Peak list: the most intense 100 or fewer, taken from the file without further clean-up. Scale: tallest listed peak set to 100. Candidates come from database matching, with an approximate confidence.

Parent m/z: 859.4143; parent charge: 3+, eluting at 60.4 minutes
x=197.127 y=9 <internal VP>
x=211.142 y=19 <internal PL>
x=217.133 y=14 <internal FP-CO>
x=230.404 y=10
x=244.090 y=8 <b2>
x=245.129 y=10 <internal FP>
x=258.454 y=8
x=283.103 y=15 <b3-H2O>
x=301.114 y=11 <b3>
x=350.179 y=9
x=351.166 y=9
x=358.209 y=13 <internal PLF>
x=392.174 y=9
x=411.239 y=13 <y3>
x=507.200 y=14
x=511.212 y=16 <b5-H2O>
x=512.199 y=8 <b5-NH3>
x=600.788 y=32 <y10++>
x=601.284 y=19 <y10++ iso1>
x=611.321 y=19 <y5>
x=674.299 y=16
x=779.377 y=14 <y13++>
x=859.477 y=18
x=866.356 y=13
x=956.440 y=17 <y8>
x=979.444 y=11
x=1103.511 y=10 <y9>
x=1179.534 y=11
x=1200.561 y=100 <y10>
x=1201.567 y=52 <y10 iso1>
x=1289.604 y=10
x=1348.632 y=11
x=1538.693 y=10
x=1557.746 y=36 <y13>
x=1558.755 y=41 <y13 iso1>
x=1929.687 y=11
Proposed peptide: ENGIDYLDVPLFPFTEDAEHVR (90%)
Mods: none
Formula: C117H170N28O38
Monoisotopic mass: 2575.2231 Da
Precursor mass error: -0.8 ppm
Share of listed intensity explained: 74%
Bonds covered: 8 of 21
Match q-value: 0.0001
Protein: Rhoptry neck protein RON10 (TGGT1_261750, A0A125YWP1)
Location: 560-581
Order not shown by the fragments: E1-N2, I4-V9, P10-F12, T15-D17, A18-E19, H20-R22

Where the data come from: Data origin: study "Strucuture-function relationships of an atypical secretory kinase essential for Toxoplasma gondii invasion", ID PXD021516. The sample was sourced from Toxoplasma gondii GT1. The digesting enzyme was trypsin. Spectrometer: Q Exactive Plus.